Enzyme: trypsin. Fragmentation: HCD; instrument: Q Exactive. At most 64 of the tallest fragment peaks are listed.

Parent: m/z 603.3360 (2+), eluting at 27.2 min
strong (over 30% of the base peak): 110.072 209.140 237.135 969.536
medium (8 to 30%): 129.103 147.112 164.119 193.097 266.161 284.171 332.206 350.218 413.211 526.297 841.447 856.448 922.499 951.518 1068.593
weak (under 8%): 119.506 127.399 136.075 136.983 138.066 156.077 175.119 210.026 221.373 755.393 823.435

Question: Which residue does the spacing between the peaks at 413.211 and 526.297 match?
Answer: Difference 113.086, in line with leucine or isoleucine (L/I) (residue mass 113.084).

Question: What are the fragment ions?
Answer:
imm H: 110.07
a2: 209.14
y8: 969.54
b2: 237.14
y2: 284.17
b3-H2O: 332.21
y7: 856.45
y2-H2O: 266.16
y1-H2O: 129.10
b8: 922.50
y9: 1068.59
y8-H2O: 951.52
b3: 350.22
y3: 413.21
y4: 526.30
y1: 147.11
y6: 755.39

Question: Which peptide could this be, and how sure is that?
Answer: HVITTQIEHK
Confidence in the match: 99%

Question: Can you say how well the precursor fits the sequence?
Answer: A theoretical m/z of 603.3355 puts the error at +0.9 ppm.

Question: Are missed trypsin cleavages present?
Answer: No.

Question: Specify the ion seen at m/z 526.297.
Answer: m/z 526.297 is due to y4, that is, the last 4 residues (IEHK), charge 1+.

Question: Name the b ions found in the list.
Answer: b2, b3 and b8.